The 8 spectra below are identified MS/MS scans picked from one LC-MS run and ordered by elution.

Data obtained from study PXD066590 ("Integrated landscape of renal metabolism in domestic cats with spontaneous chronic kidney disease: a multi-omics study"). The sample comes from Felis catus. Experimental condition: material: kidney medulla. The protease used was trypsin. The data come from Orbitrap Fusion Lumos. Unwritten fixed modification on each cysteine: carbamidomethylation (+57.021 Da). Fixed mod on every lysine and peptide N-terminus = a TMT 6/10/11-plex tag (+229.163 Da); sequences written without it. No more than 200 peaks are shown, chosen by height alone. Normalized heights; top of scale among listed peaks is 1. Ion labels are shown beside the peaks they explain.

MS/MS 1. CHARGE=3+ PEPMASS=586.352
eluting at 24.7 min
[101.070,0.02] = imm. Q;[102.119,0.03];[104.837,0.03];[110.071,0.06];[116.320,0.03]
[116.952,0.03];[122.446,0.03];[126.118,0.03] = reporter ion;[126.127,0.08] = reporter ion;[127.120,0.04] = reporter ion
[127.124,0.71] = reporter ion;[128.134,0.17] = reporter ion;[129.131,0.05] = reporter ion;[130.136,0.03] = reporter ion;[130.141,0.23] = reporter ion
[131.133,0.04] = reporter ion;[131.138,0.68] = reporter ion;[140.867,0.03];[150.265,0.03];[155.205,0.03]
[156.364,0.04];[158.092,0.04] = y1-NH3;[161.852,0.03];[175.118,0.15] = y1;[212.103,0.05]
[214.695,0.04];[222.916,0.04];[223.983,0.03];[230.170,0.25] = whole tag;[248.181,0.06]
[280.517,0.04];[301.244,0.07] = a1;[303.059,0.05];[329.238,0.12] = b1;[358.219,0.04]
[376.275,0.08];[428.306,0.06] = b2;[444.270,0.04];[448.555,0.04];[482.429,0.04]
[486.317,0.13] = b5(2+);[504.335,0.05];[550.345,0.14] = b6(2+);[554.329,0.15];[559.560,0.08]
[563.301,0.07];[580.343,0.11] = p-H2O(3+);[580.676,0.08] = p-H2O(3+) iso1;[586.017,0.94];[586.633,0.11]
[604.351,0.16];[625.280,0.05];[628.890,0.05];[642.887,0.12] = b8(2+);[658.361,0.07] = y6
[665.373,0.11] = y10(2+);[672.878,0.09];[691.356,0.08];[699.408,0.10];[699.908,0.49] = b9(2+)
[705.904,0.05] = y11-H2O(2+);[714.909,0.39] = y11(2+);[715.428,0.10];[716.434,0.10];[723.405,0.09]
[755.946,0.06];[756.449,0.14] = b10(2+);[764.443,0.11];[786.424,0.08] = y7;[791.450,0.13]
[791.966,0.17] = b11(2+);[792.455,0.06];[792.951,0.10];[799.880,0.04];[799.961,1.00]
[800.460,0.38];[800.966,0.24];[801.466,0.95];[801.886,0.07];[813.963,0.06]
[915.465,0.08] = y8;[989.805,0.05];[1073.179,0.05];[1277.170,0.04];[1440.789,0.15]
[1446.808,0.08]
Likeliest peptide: VVGKEQGQNLAR
Estimated probability: 0.99

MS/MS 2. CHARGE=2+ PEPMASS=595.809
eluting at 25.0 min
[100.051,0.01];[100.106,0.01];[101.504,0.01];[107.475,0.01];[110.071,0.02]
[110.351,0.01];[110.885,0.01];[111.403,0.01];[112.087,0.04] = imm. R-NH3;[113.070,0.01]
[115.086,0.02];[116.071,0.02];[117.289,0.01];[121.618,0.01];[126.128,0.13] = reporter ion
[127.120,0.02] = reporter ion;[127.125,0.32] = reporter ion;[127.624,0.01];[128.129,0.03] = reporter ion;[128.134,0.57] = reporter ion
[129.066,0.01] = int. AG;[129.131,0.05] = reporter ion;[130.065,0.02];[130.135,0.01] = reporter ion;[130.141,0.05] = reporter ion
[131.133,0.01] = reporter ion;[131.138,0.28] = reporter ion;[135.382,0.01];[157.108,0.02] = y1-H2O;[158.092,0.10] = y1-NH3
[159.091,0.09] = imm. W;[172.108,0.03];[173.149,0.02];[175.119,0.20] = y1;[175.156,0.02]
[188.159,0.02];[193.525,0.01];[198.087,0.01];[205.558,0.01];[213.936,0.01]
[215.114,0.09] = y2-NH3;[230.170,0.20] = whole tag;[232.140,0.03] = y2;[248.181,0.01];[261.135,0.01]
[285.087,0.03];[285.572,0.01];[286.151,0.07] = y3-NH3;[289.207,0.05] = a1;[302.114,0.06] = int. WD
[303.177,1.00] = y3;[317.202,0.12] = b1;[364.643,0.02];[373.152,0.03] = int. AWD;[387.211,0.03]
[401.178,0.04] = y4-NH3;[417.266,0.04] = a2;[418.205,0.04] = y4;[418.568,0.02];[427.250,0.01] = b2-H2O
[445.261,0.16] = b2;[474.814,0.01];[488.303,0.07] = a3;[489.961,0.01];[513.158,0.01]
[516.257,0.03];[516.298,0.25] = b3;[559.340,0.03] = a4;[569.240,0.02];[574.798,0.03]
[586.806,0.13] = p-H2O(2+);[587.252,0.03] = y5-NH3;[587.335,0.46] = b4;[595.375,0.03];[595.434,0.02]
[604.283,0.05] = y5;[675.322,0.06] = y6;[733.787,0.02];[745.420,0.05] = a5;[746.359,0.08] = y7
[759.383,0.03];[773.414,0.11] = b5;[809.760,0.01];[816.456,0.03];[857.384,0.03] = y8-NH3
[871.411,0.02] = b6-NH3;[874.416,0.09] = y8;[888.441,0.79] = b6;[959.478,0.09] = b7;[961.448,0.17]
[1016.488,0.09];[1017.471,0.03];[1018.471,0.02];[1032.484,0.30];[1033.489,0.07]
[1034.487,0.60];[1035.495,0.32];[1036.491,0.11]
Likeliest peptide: SQAAWDAGR
Estimated probability: 0.99

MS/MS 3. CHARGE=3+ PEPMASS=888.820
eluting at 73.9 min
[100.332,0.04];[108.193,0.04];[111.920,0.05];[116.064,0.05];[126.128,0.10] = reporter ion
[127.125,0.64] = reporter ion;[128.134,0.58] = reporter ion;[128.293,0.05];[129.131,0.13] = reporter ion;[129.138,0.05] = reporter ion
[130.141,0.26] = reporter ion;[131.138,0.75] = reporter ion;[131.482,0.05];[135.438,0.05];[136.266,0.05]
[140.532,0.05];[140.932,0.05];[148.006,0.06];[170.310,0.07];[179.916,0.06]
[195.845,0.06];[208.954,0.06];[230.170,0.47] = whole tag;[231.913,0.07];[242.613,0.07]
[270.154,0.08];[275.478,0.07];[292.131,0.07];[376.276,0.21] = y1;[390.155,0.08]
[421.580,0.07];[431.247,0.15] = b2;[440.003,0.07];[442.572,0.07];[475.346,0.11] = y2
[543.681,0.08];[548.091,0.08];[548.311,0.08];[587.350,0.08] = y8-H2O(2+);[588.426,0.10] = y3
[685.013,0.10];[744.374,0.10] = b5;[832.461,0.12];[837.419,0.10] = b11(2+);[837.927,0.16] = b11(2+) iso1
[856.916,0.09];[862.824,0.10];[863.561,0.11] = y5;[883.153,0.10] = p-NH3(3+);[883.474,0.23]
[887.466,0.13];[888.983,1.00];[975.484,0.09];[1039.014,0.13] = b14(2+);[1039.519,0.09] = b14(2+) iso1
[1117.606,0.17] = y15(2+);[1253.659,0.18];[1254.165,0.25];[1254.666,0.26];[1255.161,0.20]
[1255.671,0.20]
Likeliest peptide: SNPSENEEKEAQFQLVK
Estimated probability: 0.90

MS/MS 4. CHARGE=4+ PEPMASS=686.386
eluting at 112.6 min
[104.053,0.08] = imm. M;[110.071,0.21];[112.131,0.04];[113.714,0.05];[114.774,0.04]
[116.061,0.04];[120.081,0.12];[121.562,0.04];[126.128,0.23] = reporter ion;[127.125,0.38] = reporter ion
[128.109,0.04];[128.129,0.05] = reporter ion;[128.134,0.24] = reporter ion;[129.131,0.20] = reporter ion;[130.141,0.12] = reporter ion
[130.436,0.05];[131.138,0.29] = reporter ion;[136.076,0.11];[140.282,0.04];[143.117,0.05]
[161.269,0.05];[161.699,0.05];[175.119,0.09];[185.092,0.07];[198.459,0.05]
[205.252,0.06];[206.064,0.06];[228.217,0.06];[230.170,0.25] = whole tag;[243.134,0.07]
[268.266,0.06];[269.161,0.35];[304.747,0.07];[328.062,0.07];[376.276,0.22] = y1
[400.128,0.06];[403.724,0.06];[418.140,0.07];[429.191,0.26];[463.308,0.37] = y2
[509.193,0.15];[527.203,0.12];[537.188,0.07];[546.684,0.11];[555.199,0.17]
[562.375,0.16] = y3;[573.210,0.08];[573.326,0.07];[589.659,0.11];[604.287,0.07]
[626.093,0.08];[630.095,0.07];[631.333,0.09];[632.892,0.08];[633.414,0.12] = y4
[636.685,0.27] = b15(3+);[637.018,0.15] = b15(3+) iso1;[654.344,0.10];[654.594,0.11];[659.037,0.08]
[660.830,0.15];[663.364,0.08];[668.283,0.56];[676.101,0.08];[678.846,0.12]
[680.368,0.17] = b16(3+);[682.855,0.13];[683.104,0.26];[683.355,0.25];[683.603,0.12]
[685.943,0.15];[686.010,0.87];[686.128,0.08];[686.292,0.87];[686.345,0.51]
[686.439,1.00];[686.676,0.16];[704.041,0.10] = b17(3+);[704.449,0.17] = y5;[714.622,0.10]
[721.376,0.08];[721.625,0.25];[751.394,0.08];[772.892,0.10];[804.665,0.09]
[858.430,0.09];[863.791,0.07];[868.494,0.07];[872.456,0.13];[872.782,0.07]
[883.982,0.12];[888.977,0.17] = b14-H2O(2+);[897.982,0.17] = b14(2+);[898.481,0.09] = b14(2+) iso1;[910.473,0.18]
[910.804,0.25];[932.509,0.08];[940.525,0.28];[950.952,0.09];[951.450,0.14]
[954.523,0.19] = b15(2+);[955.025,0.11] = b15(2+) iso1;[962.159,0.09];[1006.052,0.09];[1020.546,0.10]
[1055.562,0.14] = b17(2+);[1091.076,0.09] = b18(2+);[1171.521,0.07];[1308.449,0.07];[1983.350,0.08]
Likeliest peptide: REEPEAVLRETGPTLMAAVSK
Estimated probability: 0.90

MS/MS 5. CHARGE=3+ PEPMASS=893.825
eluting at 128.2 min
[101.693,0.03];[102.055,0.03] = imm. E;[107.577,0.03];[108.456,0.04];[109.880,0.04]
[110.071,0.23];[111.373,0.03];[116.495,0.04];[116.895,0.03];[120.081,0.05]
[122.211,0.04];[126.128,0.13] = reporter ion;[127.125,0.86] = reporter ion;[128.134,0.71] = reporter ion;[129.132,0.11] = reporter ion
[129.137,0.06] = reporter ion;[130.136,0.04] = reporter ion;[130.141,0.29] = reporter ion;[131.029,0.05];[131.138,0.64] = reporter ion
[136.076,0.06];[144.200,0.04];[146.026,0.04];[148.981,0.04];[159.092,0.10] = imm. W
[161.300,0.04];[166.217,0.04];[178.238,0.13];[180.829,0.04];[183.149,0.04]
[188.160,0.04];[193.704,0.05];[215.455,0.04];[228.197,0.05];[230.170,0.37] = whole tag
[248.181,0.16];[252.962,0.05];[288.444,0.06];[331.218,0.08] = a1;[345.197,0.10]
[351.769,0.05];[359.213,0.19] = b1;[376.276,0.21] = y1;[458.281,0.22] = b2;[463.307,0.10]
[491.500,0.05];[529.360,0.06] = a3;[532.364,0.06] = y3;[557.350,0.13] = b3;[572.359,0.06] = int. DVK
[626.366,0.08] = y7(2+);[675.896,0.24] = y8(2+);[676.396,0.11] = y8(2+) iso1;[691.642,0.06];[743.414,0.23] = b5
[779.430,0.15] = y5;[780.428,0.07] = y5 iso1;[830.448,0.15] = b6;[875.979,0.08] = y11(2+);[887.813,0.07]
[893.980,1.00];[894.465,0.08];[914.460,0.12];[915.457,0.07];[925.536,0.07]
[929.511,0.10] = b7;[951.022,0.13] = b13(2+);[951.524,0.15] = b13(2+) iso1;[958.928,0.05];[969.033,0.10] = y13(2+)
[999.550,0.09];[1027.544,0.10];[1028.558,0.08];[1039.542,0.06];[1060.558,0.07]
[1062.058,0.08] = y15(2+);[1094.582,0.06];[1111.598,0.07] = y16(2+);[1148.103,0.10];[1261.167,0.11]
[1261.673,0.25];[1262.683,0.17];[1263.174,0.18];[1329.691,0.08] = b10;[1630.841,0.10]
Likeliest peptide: EVVADSVWVDVKDSCVGK
Estimated probability: 0.99

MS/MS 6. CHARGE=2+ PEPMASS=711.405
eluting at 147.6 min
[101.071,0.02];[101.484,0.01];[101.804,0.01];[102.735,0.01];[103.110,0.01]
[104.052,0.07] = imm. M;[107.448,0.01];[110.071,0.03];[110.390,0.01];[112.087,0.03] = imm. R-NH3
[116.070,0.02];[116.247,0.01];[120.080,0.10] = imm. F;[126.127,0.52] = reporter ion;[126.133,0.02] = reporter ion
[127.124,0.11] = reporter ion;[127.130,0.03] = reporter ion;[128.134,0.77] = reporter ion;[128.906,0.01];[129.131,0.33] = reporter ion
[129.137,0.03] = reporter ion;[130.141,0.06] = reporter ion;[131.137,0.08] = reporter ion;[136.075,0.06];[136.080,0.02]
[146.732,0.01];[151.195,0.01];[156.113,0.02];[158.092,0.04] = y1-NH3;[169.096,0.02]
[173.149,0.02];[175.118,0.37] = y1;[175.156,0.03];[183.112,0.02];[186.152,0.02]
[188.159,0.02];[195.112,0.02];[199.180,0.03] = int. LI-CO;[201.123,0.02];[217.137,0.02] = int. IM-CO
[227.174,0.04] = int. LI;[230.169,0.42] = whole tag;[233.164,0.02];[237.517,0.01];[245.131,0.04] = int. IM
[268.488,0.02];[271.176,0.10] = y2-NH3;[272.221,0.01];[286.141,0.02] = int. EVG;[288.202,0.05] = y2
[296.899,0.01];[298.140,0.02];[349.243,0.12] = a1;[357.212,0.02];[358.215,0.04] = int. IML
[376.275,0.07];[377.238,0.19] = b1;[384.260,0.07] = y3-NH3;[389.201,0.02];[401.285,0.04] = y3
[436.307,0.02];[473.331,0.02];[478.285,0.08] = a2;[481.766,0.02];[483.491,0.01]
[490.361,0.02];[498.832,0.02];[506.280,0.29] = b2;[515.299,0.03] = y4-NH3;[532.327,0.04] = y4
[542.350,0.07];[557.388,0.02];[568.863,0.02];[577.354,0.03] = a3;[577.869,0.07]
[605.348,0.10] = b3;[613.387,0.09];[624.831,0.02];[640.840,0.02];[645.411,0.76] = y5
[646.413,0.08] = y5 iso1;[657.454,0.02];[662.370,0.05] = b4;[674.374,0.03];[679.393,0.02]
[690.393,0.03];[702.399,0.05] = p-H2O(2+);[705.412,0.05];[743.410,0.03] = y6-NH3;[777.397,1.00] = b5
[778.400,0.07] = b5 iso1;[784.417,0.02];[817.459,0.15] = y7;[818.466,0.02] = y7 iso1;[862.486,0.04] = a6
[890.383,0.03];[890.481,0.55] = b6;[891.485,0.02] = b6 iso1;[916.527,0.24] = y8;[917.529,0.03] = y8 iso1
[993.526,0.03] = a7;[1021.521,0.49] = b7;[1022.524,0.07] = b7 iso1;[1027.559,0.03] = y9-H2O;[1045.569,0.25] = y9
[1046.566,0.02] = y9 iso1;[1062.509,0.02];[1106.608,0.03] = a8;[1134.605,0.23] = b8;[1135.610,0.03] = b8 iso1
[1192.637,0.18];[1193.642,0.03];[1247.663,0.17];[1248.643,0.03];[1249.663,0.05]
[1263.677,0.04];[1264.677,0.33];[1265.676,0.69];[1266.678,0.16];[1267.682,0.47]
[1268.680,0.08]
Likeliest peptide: FEVGDIMLIR
Estimated probability: 0.99

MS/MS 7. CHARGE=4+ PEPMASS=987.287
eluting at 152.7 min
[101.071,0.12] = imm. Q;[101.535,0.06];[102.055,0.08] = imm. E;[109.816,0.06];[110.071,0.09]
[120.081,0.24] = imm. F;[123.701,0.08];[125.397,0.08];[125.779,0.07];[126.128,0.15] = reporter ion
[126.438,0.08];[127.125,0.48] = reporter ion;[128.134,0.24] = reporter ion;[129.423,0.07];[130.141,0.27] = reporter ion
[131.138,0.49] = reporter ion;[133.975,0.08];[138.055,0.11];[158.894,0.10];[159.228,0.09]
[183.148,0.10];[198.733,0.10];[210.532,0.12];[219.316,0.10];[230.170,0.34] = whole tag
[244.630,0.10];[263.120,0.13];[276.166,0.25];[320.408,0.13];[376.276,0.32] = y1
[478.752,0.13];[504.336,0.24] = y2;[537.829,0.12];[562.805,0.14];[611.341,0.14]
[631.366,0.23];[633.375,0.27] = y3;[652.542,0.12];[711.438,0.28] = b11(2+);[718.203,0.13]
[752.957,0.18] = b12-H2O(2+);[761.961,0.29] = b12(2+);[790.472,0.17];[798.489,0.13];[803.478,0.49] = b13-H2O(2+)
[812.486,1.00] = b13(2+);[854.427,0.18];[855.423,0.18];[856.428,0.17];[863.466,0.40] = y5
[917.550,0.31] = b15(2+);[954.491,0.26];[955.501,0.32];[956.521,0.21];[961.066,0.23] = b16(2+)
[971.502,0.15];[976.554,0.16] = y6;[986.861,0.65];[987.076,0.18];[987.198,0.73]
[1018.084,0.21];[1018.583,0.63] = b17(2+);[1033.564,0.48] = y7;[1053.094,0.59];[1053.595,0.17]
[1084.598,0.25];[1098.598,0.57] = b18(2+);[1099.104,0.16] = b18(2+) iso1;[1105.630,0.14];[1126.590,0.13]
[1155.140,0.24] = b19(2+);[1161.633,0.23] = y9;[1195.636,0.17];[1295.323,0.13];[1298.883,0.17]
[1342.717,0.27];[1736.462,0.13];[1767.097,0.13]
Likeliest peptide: LVAEVSLRNPLTTPLSDCIFTVEGAGLTEEQK
Estimated probability: 0.90

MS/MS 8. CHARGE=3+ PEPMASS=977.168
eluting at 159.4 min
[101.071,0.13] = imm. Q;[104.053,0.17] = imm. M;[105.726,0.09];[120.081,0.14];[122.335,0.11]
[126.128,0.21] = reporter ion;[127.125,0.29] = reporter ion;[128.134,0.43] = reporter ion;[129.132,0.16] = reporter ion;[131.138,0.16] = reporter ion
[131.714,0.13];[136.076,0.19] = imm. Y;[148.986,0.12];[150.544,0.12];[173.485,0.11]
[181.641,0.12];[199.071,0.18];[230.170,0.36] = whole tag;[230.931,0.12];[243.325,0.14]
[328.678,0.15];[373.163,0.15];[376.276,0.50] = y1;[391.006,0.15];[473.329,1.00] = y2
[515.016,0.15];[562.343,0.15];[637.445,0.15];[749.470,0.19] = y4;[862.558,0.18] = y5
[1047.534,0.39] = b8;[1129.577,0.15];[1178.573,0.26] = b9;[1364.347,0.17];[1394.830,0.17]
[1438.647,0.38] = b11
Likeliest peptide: LSGWTSADMMELCEVQLYLPK
Estimated probability: 0.90